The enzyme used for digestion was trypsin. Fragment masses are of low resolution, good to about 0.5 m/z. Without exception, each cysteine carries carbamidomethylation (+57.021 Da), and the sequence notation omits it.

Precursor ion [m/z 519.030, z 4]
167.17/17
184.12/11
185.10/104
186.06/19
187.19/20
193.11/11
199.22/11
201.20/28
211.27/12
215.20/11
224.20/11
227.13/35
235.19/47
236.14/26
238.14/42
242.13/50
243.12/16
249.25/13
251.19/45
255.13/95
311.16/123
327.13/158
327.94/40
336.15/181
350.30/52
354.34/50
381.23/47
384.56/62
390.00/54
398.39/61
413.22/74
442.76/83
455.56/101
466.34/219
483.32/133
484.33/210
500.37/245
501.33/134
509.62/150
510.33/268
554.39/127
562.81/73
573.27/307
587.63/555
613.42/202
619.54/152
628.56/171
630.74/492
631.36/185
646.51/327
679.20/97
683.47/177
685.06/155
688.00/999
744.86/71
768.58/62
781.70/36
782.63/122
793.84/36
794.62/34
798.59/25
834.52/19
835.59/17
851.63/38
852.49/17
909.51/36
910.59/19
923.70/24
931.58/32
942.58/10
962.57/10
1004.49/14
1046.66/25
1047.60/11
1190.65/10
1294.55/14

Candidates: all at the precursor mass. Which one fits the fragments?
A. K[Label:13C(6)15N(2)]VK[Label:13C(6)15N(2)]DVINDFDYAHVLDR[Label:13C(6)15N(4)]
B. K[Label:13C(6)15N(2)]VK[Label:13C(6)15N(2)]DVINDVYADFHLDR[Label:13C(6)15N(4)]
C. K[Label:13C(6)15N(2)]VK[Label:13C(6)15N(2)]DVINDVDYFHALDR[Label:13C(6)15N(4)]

C. Matches among the b and y ions: 14 for A, 16 for B and 21 for C.

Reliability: high, 99%
Fragment annotation: 688.00 = y11²⁺, 630.74 = y10²⁺, 646.51 = y16³⁺, 573.27 = y9²⁺, 466.34 = y7²⁺ or y4-H2O, 484.33 = y4, 613.42 = y15³⁺, 554.39 = b14³⁺, 311.16 = y5²⁺, 185.10 = y1, 413.22 = y3, 562.81 = b10-H2O²⁺, 768.58 = y6, 350.30 = b6²⁺, 354.34 = b3-H2O, 851.63 = y14²⁺, 793.84 = y13²⁺, 931.58 = y7, 1046.66 = y8, 1047.60 = y8 13C